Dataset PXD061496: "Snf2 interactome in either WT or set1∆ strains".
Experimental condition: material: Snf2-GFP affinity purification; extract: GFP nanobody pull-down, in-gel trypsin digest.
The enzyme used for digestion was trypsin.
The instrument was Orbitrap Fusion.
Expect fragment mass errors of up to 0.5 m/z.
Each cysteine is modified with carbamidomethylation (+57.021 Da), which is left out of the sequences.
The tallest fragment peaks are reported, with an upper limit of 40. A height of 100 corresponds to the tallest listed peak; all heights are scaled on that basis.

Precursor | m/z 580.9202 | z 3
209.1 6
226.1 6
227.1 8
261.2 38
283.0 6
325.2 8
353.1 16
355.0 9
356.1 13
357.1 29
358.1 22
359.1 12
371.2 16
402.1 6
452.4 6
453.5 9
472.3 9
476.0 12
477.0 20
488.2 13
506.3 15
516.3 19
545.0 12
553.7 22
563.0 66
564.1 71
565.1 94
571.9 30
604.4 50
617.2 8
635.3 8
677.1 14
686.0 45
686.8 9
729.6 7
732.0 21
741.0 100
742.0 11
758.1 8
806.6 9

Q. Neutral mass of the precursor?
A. 1739.739 Da = 3 × (m/z − 1.00728).

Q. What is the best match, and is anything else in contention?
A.
#1 [Gln->pyro-Glu]-QDGSYTYHSTNKDNK: 99%

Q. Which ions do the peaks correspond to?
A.
b13++	741.0
y10++	604.4
y11++	686.0
y2+	261.2
b13-H2O++	732.0
b5-H2O+	516.3
b4+	371.2
b4-H2O+	353.1
y9-H2O++	545.0
y8++	472.3
y13++	758.1
b6-H2O+	617.2
b6+	635.3
b2+	227.1
y12++	729.6
b2-H2O+	209.1

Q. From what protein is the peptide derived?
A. Actin-like protein ARP9 (ARP9, Q05123), residues 47 to 61.